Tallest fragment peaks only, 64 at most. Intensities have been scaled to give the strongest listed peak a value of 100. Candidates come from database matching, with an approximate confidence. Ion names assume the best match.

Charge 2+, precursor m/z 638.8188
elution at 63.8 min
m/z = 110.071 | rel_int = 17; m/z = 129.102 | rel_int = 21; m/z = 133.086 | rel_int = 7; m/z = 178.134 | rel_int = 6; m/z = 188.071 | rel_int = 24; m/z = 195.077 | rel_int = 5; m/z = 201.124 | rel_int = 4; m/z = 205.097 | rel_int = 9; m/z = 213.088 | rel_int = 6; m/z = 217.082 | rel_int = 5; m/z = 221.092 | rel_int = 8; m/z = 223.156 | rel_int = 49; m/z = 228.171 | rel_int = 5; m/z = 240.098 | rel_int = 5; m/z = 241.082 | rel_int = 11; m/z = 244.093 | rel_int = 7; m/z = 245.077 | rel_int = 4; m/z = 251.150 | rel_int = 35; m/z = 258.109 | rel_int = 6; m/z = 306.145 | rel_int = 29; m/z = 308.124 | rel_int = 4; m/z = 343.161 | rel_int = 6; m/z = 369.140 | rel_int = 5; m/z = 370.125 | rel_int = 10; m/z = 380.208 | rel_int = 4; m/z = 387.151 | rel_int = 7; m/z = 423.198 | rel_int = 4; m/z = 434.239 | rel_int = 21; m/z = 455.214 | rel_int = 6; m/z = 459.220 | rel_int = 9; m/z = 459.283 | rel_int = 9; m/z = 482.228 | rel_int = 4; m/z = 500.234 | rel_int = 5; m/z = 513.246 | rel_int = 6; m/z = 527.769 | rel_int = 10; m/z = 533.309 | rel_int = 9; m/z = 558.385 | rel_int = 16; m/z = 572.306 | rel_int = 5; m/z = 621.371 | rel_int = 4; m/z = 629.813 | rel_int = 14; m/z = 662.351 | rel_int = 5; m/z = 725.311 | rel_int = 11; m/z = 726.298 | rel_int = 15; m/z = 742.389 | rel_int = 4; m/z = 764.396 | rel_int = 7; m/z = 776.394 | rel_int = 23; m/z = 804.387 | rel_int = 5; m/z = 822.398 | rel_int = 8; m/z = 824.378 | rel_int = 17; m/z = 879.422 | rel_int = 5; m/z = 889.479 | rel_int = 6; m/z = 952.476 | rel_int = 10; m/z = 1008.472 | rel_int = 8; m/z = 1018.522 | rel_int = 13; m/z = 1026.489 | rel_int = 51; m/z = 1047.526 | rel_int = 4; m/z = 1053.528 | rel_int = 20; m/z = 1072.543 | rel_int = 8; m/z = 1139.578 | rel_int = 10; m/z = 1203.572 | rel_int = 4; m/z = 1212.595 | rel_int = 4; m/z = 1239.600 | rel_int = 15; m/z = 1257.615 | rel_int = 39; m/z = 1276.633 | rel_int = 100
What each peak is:
* 205.097 = y1
* 306.145 = y2
* 764.396 = y6
* 879.422 = y7
* 1026.489 = y8
* 1139.578 = y9
* 251.150 = b2
* 513.246 = b4
* 742.389 = b6
* 1072.543 = b9
* 1008.472 = y8-H2O
* 380.208 = b3-H2O
* 527.769 = b9-H2O++
* 223.156 = a2
* 629.813 = prec-H2O++
* 1276.633 = prec
* 110.071 = imm H
Match: HIFDTKTQTW
Confidence: 0.99
Mods: none | Formula: C59H85N15O17 | Error: -1.4 ppm | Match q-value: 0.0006 | Protein's organism: Homo sapiens | Stretches of unproven order: T5-K6, T7-Q8
Probable co-eluting peptide: QEEINEVKTW/2 at m/z 638.32, with b2 258.109, b3 387.151, y3 434.239, b4 500.234, y4 533.309, y5 662.351, y6 776.394, y7 889.479, y8 1018.522

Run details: Sample species: Homo sapiens. Recorded for this sample: material: primary tumor tissue (large intestine); clinical group: colorectal adenocarcinoma; extract: HLA class I peptides (W6/32 immunoprecipitation). The spectra come from peptides that were not subjected to protease digestion. The mass spectrometer was Orbitrap Ascend.